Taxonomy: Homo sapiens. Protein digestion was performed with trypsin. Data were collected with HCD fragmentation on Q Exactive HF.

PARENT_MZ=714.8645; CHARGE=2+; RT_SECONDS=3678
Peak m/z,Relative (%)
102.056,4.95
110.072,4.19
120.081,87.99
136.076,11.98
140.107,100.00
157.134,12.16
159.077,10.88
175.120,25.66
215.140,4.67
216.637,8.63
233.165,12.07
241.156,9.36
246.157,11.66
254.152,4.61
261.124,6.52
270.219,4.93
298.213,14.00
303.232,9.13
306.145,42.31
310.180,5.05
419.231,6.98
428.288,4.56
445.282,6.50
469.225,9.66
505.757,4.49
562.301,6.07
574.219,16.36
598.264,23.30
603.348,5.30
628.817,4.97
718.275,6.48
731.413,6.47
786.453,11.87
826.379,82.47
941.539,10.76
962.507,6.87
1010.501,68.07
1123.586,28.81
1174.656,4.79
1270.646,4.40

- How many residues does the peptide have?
  Residue count: 11.

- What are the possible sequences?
  TGFLK(+56.03)IDEYMR (probable)

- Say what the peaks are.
  102.056 imm(E), 120.081 imm(F), 136.076 imm(Y), 159.077 b2, 175.120 y1, 270.219 int(LK(+56.03)-CO), 298.213 int(LK(+56.03)), 306.145 b3, 419.231 b4, 445.282 int(FLK(+56.03)), 469.225 y3, 505.757 y7^2, 562.301 y8^2, 598.264 y4, 603.348 b5, 826.379 y6, 1010.501 y7, 1123.586 b9, 1270.646 y9